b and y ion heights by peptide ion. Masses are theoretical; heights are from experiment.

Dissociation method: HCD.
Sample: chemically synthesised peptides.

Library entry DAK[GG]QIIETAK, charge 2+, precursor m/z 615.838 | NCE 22
[147.113,0.11] [y1]
[187.071,0.03] [b2]
[218.150,0.09] [y2]
[319.198,0.18] [y3]
[429.209,0.66] [b3]
[448.240,0.42] [y4]
[522.806,1.00] [y8(2+)]
[557.268,0.16] [b4]
[558.325,0.37] [y9(2+)]
[561.324,0.39] [y5]
[670.352,0.20] [b5]
[674.408,0.41] [y6]
[783.436,0.23] [b6]
[802.467,0.86] [y7]
[912.479,0.11] [b7]
[1013.526,0.07] [b8]
[1044.605,0.07] [y8]
[1084.563,0.09] [b9]

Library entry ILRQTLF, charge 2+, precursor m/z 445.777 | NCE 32
[166.086,0.92] [y1]
[227.175,0.07] [b2]
[279.170,0.07] [y2]
[306.695,0.10] [b5(2+)]
[383.277,0.15] [b3]
[511.335,0.15] [b4]
[612.383,1.00] [b5]
[664.378,0.31] [y5]
[725.467,0.42] [b6]
[777.462,0.30] [y6]

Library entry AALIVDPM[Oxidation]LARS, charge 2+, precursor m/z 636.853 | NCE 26
[143.081,0.07] [b2]
[256.166,1.00] [b3]
[262.151,0.03] [y2]
[333.188,0.03] [y3]
[345.684,0.07] [y6(2+)]
[369.250,0.47] [b4]
[403.197,0.03] [y7(2+)]
[446.272,0.01] [y4]
[452.731,0.03] [y8(2+)]
[468.318,0.13] [b5]
[509.273,0.12] [y9(2+)]
[565.816,0.11] [y10(2+)]
[583.345,0.05] [b6]
[584.331,0.02] [b11(2+)]
[690.360,0.67] [y6]
[805.387,0.55] [y7]
[904.456,0.92] [y8]
[1017.540,0.23] [y9]
[1130.624,0.03] [y10]

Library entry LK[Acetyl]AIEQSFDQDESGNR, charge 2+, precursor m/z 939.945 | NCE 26
[175.119,0.04] [y1]
[284.197,0.75] [b2]
[289.162,0.02] [y2]
[346.183,0.08] [y3]
[355.234,1.00] [b3]
[433.215,0.17] [y4]
[468.318,0.30] [b4]
[562.258,0.13] [y5]
[597.361,0.14] [b5]
[641.768,0.01] [y11(2+)]
[677.285,0.14] [y6]
[706.290,0.02] [y12(2+)]
[725.419,0.10] [b6]
[762.832,0.02] [y13(2+)]
[798.350,0.03] [y14(2+)]
[805.344,0.19] [y7]
[812.451,0.05] [b7]
[883.403,0.07] [y15(2+)]
[920.370,0.27] [y8]
[959.520,0.02] [b8]
[1067.439,0.27] [y9]
[1074.547,0.03] [b9]
[1154.471,0.57] [y10]
[1202.605,0.02] [b10]
[1282.529,0.37] [y11]
[1317.632,0.02] [b11]
[1411.572,0.66] [y12]
[1446.675,0.02] [b12]
[1524.656,0.31] [y13]
[1595.693,0.54] [y14]

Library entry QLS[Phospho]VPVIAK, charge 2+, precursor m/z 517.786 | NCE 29
[147.113,0.13] [y1]
[218.150,0.24] [y2]
[242.150,0.05] [b2]
[264.181,0.04] [y5(2+)]
[331.234,0.16] [y3]
[430.302,0.03] [y4]
[527.355,1.00] [y5]
[626.424,0.07] [y6]
[704.338,0.02] [b6]
[793.422,0.09] [y7]

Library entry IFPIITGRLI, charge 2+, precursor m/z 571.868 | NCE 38
[245.186,0.02] [y2]
[261.160,0.14] [b2]
[358.213,0.04] [b3]
[401.287,0.01] [y3]
[441.792,0.15] [y8(2+)]
[458.309,0.15] [y4]
[515.326,0.02] [y9(2+)]
[559.356,0.53] [y5]
[672.440,1.00] [y6]
[785.524,0.27] [y7]
[882.577,0.46] [y8]
[1029.646,0.01] [y9]

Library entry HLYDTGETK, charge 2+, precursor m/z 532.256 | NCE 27
[147.113,0.12] [y1]
[248.160,0.49] [y2]
[251.150,1.00] [b2]
[377.203,0.02] [y3]
[414.214,0.06] [b3]
[434.225,0.03] [y4]
[459.204,0.02] [b8(2+)]
[529.241,0.23] [b4]
[535.272,0.36] [y5]
[630.288,0.03] [b5]
[650.299,0.11] [y6]
[687.310,0.04] [b6]
[813.362,0.97] [y7]
[816.352,0.29] [b7]
[917.400,0.07] [b8]
[926.447,0.36] [y8]

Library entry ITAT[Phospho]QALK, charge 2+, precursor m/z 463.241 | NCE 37
[147.113,0.84] [y1]
[215.139,0.53] [b2]
[260.197,0.68] [y2]
[331.234,1.00] [y3]
[459.293,0.60] [y4]
[640.307,0.04] [y5]
[711.344,0.08] [y6]
[812.391,0.39] [y7]

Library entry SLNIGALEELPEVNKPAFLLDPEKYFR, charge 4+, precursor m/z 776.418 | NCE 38
[175.119,0.08] [y1]
[201.123,0.41] [b2]
[243.129,0.26] [y3(2+)]
[307.176,0.01] [y4(2+)]
[315.166,0.38] [b3]
[322.187,0.04] [y2]
[420.224,0.13] [y6(2+)]
[428.250,0.03] [b4]
[477.738,0.02] [y7(2+)]
[485.251,0.09] [y3]
[556.309,0.02] [b6]
[613.346,0.19] [y4]
[664.356,0.02] [y10(2+)]
[688.370,0.02] [y17(3+)]
[742.388,0.04] [y5]
[748.401,0.07] [y12(2+)]
[812.448,0.03] [y13(2+)]
[839.441,1.00] [y6]
[869.470,0.02] [y14(2+)]
[919.004,0.02] [y15(2+)]
[954.468,0.08] [y7]
[1032.052,0.09] [y17(2+)]
[1067.552,0.08] [y8]
[1180.636,0.06] [y9]
[1327.704,0.03] [y10]
[1398.742,0.02] [y11]
[1495.794,0.32] [y12]
[1623.889,0.02] [y13]
[1737.932,0.02] [y14]

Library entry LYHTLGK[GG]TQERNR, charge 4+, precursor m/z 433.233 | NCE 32
[175.119,0.08] [y1]
[223.135,0.04] [y3(2+)]
[289.162,0.04] [y2]
[349.188,0.04] [y7(3+)]
[351.686,0.03] [y5(2+)]
[402.210,0.35] [y6(2+)]
[414.214,0.09] [b3]
[485.259,0.20] [y11(3+)]
[515.261,0.11] [b4]
[523.279,0.24] [y7(2+)]
[539.613,0.10] [y12(3+)]
[551.789,0.42] [y8(2+)]
[608.331,0.38] [y9(2+)]
[658.855,1.00] [y10(2+)]
[727.385,0.05] [y11(2+)]